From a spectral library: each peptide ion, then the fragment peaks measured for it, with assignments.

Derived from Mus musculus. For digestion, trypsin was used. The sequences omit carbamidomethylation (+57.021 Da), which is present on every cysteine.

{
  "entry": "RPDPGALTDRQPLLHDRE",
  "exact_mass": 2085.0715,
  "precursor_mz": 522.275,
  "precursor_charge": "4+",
  "peaks": [[110.072, 378, "H immonium"], [129.102, 220], [136.076, 234], [175.119, 155], [201.123, 148], [244.165, 365], [253.177, 191], [258.144, 209], [278.627, 405, "y4++"], [286.140, 391], [304.161, 331, "y2"], [358.208, 278], [369.187, 1000, "b3"], [387.185, 156], [419.186, 274, "y3"], [452.211, 134], [457.277, 324], [470.226, 145], [501.238, 159, "TDRQ internal"], [540.286, 266, "b10++"], [556.249, 922, "y4"], [556.342, 186], [566.304, 196, "a6"], [573.301, 157, "y15+++"], [582.319, 156, "y9++"], [594.299, 838, "b6"], [604.311, 985, "b11++"], [639.829, 166, "y10++"], [657.393, 434], [669.332, 695, "y5"], [690.354, 826, "y11++"], [695.382, 234], [709.381, 412, "b13++"], [746.891, 313, "y12++"], [758.440, 977], [765.920, 197, "b14++"], [782.413, 168, "y6"], [810.924, 186, "y14++"], [811.428, 219, "y14++ 13C"], [879.463, 149, "y7"]]
}
Reliability: near certain, 99%

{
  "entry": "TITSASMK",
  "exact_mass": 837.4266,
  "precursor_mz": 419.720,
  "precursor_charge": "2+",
  "peaks": [[101.071, 89], [102.055, 57], [104.053, 185, "M immonium"], [110.072, 57], [120.081, 365], [129.102, 191, "y1-H2O"], [130.086, 46, "y1-NH3"], [133.061, 36], [136.076, 36], [142.068, 59], [142.123, 42], [143.118, 63], [147.113, 117, "y1"], [158.092, 37], [175.119, 106], [187.090, 274], [187.144, 1000, "a2"], [190.072, 49], [200.140, 38], [215.139, 115, "b2"], [233.165, 55], [235.093, 226], [246.155, 68], [263.088, 93], [278.153, 70, "y2"], [282.119, 31], [319.172, 75], [329.145, 46], [347.155, 54, "TSAS internal"], [365.186, 83, "y3"], [391.246, 48], [430.203, 35], [436.224, 46, "y4"], [447.230, 125], [523.256, 82, "y5"], [577.296, 52], [578.271, 551], [606.288, 32, "y6-H2O"], [624.301, 550, "y6"], [709.307, 233]]
}
Reliability: near certain, 99%

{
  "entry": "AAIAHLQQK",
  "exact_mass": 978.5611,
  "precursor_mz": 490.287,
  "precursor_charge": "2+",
  "peaks": [[102.055, 254], [110.071, 129, "H immonium"], [115.087, 132, "a2"], [117.066, 207], [120.081, 174], [129.102, 1000, "y1-H2O"], [130.086, 455, "y1-NH3"], [136.076, 84], [145.061, 307], [147.113, 758, "y1"], [175.119, 263], [187.071, 109], [189.087, 192], [204.134, 134], [217.082, 141], [226.118, 105], [244.167, 353], [245.133, 83], [258.147, 84, "y2-NH3"], [260.196, 101], [288.203, 106], [304.208, 87], [353.204, 88, "b7++"], [408.720, 130, "b8-NH3++"], [416.209, 86], [446.234, 242], [446.734, 252], [461.270, 141], [481.251, 106], [590.370, 99], [623.329, 113], [653.380, 96, "y5"], [704.390, 108], [705.398, 266, "b7"], [709.375, 115], [719.294, 162], [724.414, 144, "y6"], [737.369, 346], [833.381, 92], [834.445, 86]]
}
Reliability: near certain, 99%

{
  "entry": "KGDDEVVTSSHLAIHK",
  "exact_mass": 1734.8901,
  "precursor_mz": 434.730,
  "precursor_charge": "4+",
  "peaks": [[110.072, 113, "H immonium"], [129.102, 1000, "y1-H2O"], [130.087, 62, "y1-NH3"], [143.117, 32], [147.113, 121, "y1"], [173.129, 33], [175.104, 40], [183.149, 37], [233.164, 34], [284.172, 44, "y2"], [322.177, 64], [356.225, 47], [356.725, 225], [362.223, 73], [362.724, 391], [369.224, 52], [370.172, 49], [371.239, 50], [400.258, 36], [403.238, 31, "y7++"], [412.259, 34], [416.178, 57, "b4"], [446.752, 41, "y8++"], [468.288, 36, "y4"], [488.273, 34, "y9-H2O++"], [497.277, 150, "y9++"], [501.303, 72], [502.305, 90], [527.206, 36, "b5-H2O"], [545.220, 138, "b5"], [546.809, 41, "y10++"], [571.320, 48], [581.378, 38, "y5"], [614.388, 54], [615.389, 124], [616.292, 39, "a6"], [644.289, 132, "b6"], [694.430, 37], [711.439, 165], [712.442, 819]]
}
Reliability: near certain, 99%

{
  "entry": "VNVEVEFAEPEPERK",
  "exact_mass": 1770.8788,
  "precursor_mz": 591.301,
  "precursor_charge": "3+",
  "peaks": [[102.055, 185, "E immonium"], [110.071, 101], [120.081, 364, "F immonium"], [127.086, 69], [129.102, 150, "y1-H2O"], [136.076, 103], [169.097, 153], [175.119, 127], [186.124, 178, "a2"], [197.092, 140, "b2-NH3"], [199.108, 113, "EP-CO internal"], [201.088, 71, "AE internal"], [201.123, 201, "VE-CO internal"], [211.108, 71, "VE-H2O internal"], [214.118, 618, "b2"], [227.102, 145, "EP internal"], [229.118, 347, "VE internal"], [268.164, 112], [343.161, 121, "NVE internal"], [348.155, 80, "EFA internal"], [358.161, 72, "EVE internal"], [378.206, 141, "y6++"], [397.207, 75], [422.202, 71], [529.308, 409, "y4"], [549.286, 182], [553.324, 99], [627.309, 106], [630.319, 247], [665.831, 69, "y11++"], [666.420, 106], [742.905, 113], [755.405, 1000, "y6"], [774.901, 119], [800.423, 173], [884.443, 178, "y7"], [955.482, 240, "y8"], [1102.549, 170, "y9"], [1231.597, 123, "y10"], [1232.576, 74]]
}
Reliability: near certain, 99%

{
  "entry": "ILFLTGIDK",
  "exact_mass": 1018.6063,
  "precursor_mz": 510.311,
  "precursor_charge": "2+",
  "peaks": [[110.071, 59], [120.081, 414, "F immonium"], [129.102, 182, "y1-H2O"], [130.086, 47, "y1-NH3"], [136.075, 174], [143.117, 44], [147.113, 101, "y1"], [170.059, 73], [175.119, 61], [199.180, 935, "a2"], [215.139, 49, "LT internal"], [227.175, 364, "b2"], [233.165, 190, "LF-CO internal"], [240.134, 39], [244.130, 35, "y2-H2O"], [258.144, 63, "y5-H2O++"], [261.159, 138, "LF internal"], [262.139, 198, "y2"], [272.160, 52, "LTG internal"], [311.138, 37], [329.222, 35], [362.207, 34, "FLT internal"], [374.243, 50, "b3"], [375.224, 59, "y3"], [387.187, 112, "TGID internal"], [388.254, 34], [401.219, 68], [419.229, 108, "FLTG internal"], [432.244, 193, "y4"], [500.271, 41], [504.320, 92], [532.312, 50], [533.292, 435, "y5"], [535.321, 54], [587.302, 74], [646.376, 305, "y6"], [698.383, 37], [775.435, 64, "y7-H2O"], [793.444, 1000, "y7"], [906.528, 217, "y8"]]
}
Reliability: near certain, 99%